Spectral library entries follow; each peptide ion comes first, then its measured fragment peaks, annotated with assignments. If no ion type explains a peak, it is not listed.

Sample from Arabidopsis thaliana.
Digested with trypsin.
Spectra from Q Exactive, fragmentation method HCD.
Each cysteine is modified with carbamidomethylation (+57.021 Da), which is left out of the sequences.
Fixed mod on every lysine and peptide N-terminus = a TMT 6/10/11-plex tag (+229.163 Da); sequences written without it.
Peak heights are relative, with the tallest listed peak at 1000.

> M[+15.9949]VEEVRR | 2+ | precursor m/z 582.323
1) 157.109/19 = y1-H2O
2) 158.092/16 = y1-NH3
3) 175.119/349 = y1
4) 230.170/45 = cleaved tag
5) 313.207/18 = y2-H2O
6) 377.202/12 = b1
7) 412.274/19 = y3-H2O
8) 430.288/31 = y3
9) 495.268/18 = b6²⁺
10) 541.318/180 = y4-H2O
11) 550.324/1000 = prec-CH4SO²⁺
12) 559.331/15 = y4
13) 573.317/40 = prec-H2O²⁺
14) 573.813/86 = prec-NH3²⁺
15) 670.361/98 = y5-H2O
16) 688.369/13 = y5
17) 734.359/22 = b4
18) 769.426/44 = y6-H2O
19) 787.438/44 = y6
20) 833.422/16 = b5
21) 925.527/164 = b6-CH4SO
22) 989.525/48 = b6
Probability correct: 0.99